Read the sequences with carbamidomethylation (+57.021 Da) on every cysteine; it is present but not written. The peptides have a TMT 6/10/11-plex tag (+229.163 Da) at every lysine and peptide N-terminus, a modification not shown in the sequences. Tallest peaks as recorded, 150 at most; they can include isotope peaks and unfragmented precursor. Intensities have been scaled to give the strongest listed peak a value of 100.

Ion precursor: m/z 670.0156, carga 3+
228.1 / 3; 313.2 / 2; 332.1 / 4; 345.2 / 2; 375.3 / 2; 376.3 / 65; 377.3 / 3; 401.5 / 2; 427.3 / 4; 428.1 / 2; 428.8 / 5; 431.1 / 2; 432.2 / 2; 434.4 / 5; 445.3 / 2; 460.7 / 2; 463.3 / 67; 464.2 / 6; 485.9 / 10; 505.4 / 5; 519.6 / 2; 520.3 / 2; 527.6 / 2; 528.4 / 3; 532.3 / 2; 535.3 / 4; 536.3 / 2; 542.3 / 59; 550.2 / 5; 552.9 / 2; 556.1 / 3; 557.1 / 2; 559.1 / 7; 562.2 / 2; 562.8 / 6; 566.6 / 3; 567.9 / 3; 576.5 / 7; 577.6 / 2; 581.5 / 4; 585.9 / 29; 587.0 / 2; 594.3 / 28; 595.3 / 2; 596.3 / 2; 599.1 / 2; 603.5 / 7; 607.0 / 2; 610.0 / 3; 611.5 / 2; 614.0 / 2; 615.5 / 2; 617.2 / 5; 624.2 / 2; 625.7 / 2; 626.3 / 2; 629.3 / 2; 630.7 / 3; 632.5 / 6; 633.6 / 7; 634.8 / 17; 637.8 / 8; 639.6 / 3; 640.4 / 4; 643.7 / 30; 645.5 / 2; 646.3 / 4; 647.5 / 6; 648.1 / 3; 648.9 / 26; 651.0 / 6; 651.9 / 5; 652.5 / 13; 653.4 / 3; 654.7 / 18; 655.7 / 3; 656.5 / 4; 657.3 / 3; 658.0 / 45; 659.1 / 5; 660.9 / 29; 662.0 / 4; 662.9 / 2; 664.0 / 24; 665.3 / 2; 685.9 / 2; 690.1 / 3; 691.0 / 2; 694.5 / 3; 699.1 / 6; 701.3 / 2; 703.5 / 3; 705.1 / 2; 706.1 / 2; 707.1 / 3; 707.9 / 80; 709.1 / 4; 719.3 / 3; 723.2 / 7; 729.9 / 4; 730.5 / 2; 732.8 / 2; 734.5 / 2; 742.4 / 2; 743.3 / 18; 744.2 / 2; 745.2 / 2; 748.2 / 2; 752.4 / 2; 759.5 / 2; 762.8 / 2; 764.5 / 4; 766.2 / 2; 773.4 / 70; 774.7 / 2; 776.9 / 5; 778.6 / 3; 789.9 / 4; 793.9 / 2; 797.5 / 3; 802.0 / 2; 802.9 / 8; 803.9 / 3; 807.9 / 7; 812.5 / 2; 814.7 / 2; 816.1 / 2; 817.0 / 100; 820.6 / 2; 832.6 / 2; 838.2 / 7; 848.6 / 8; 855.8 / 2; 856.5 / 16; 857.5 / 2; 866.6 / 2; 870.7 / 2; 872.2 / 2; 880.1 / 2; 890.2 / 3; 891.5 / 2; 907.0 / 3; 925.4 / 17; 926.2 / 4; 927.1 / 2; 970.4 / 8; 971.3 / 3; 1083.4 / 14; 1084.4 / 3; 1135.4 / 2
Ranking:
1) DDPSVINISDEMSK (near certain, 99%)
Formula: C79[13C]8H144N18[15N]2O31S
Cleavages seen: 10 of 13
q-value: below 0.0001
Species: Mus musculus
Measured neutral mass: 2007.025 Da
Residues whose order the peaks leave open: D2-V5
Interpreted peaks: 376.3 [y1], 463.3 [y2], 594.3 [y3], 925.4 [y6], 345.2 [b1], 743.3 [b5], 856.5 [b6], 970.4 [b7], 485.9 [b7++], 1083.4 [b8], 542.3 [b8++], 585.9 [b9++], 643.7 [b10++], 707.9 [b11++], 773.4 [b12++], 817.0 [b13++], 634.8 [b10-H2O++ or b10-NH3++], 664.0 [parent-H2O+++], 377.3 [y1 13C], 464.2 [y2 13C], 595.3 [y3 13C], 744.2 [b5 13C], 857.5 [b6 13C], 926.2 [y6 13C], 971.3 [b7 13C], 1084.4 [b8 13C]

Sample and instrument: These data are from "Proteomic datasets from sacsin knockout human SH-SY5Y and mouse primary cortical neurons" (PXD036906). The sample under study is from Mus musculus. The enzyme used for digestion was trypsin. Spectra were acquired by CID fragmentation. Fragments were measured at unit resolution, so match them within 0.5 m/z.